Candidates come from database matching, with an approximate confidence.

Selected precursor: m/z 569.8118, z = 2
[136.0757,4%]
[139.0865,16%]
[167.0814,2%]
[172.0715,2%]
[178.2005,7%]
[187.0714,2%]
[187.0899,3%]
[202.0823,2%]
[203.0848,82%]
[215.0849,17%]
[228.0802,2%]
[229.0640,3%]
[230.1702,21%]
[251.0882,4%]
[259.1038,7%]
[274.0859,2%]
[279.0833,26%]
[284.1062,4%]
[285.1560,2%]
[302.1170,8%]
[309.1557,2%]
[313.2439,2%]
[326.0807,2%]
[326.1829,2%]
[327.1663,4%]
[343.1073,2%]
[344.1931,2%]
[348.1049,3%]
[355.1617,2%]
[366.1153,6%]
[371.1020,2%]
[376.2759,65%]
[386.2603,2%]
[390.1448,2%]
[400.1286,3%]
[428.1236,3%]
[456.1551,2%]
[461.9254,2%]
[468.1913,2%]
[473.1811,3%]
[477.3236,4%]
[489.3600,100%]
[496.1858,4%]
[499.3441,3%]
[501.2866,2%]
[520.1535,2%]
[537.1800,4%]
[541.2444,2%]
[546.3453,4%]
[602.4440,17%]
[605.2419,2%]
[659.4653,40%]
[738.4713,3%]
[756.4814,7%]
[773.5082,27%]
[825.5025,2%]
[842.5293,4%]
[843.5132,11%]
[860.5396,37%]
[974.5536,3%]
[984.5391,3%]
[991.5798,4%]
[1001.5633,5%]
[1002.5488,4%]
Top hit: M[Oxidation]MSNGILK[TMT6plex], probability 95%
Modified residues: oxidation on M1 and a TMT 6/10/11-plex tag on K8
Formula: C45[13C]4H88N11[15N]O14S2
Monoisotopic mass: 1137.6089 Da
Mass error: +0.1 ppm
Measured neutral mass: 1137.609 Da
Order not shown by the fragments: none
Peak annotations:
y1	376.2759
y2	489.3600
y3	602.4440
y4	659.4653
y5	773.5082
y6	860.5396
y7	991.5798
b2	279.0833
b3	366.1153
b5	537.1800
y5-NH3	756.4814
y6-H2O	842.5293
y6-NH3	843.5132
y7-NH3	974.5536
b2-CH4SO	215.0849
b3-CH4SO	302.1170
b3-H2O	348.1049
b5-CH4SO	473.1811
b5-NH3	520.1535
a2	251.0882
int NG	172.0715
int SN	202.0823
int SNG	259.1038
int NGI	285.1560
int MSNG	390.1448
whole tag	230.1702

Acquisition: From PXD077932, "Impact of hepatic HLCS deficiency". The sample comes from Mus musculus. Conditions of this sample: run type: fraction series; material: liver; genotype: Hlcs floxed; time: 24 h fasted; tmt mix: eGFP-injected control and iCre-injected Hlcs liver knockout; fraction: 15. enzyme=trypsin. Fragmentation was carried out by HCD, with Orbitrap Fusion Lumos as the instrument.